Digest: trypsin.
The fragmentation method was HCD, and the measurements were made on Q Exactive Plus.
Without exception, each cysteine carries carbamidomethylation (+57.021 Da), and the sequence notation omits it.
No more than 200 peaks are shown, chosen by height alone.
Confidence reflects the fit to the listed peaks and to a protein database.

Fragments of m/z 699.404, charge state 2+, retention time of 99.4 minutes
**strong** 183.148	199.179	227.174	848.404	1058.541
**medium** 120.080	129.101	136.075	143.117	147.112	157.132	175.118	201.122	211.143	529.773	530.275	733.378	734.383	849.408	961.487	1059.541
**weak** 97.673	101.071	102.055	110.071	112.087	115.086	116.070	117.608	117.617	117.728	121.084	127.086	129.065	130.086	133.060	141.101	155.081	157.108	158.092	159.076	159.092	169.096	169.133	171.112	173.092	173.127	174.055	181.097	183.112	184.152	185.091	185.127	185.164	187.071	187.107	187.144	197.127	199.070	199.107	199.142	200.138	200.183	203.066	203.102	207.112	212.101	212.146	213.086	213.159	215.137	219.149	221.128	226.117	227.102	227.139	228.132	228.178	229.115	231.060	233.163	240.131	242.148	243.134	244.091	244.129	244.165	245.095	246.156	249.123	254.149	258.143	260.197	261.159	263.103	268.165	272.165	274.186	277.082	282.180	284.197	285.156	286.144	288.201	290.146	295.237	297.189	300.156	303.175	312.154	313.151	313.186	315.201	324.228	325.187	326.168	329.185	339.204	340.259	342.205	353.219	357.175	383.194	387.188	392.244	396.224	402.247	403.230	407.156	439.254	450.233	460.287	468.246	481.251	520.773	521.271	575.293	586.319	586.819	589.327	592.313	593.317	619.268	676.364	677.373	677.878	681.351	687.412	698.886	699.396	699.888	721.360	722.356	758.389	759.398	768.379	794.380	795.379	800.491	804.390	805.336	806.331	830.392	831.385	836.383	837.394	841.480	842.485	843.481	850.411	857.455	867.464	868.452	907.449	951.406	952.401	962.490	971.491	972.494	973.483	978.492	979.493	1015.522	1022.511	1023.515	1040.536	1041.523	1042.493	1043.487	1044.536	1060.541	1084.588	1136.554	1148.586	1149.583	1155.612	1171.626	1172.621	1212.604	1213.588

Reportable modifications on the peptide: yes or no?
No, none.

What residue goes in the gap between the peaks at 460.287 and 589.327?
Subtraction gives 129.040, which matches the residue mass of glutamate (E) (129.043).

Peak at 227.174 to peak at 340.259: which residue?
They sit 113.085 apart, and that matches leucine or isoleucine (L/I) (residue mass 113.084).

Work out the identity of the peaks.
175.118 y1 | 288.201 y2 | 460.287 y4 | 589.327 y5 | 676.364 y6 | 733.378 y7 | 848.404 y8 | 961.487 y9 | 481.251 y9++ | 1058.541 y10 | 529.773 y10++ | 1171.626 y11 | 586.319 y11++ | 227.174 b2 | 340.259 b3 | 157.108 y1-H2O | 158.092 y1-NH3 | 830.392 y8-H2O | 831.385 y8-NH3 | 1040.536 y10-H2O | 1041.523 y10-NH3 | 520.773 y10-H2O++ | 199.179 a2 | 699.396 precursor++ | 155.081 internal TA-H2O | 157.132 internal AL-CO | 173.092 internal TA | 183.148 internal IP-CO | 185.127 internal AL | 201.122 internal ID-CO | 211.143 internal IP | 229.115 internal ID | 324.228 internal LIP | 326.168 internal PID | 439.254 internal IPID | 102.055 immonium E | 112.087 immonium R-NH3 | 184.152 internal IP-CO isotope | 200.183 a2 isotope | 212.146 internal IP isotope | 228.178 b2 isotope | 521.271 y10-H2O++ isotope | 530.275 y10++ isotope | 586.819 y11++ isotope | 734.383 y7 isotope | 849.408 y8 isotope | 850.411 y8 2nd isotope | 962.490 y9 isotope | 1059.541 y10 isotope | 1060.541 y10 2nd isotope | 1172.621 y11 isotope

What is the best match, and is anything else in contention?
ILIPIDGSETALR
Estimated confidence: 99%
Next best: -

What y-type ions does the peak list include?
y1, y2, y4, y5, y6, y7, y8, y9, y10 and y11.